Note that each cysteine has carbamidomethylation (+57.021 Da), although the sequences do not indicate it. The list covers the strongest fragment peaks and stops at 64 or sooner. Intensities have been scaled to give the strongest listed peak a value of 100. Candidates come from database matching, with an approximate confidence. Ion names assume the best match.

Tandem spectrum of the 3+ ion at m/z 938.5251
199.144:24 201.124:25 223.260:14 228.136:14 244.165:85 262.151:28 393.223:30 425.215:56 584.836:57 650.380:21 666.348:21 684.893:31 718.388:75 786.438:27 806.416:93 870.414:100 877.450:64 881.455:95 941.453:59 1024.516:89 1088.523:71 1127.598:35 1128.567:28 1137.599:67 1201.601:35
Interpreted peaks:
  262.151 y(2)
  425.215 y(3)
  870.414 y(7)
  941.453 y(8)
  1088.523 y(9)
  1201.601 y(10)
  199.144 b(2)
  786.438 b(9)
  806.416 y(7)-64
  877.450 y(8)-64
  1024.516 y(9)-64
  1137.599 y(10)-64
Best match: VVGTGTSLALSSLLSLLLFAGM(ox)QIYSR (prob. 0.90)
Modified residues: oxidation on M22
Chemical formula: C127H213N31O38S
Theoretical neutral mass: 2812.5409 Da
Error: +4.5 ppm
Intensity explained: 57%
Backbone bonds with an ion: 8 of 26
Organism: Mus musculus
Residues whose order the peaks leave open: G3-A9, L10-L17, G21-I24, S26-R27

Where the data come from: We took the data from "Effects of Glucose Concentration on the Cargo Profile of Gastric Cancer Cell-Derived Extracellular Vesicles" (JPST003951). Source species: Mus musculus. Sample details: strain: GAN-KP gastric cancer cells; material: extracellular vesicles from conditioned medium. The protease here was trypsin. Source instrument: Q Exactive.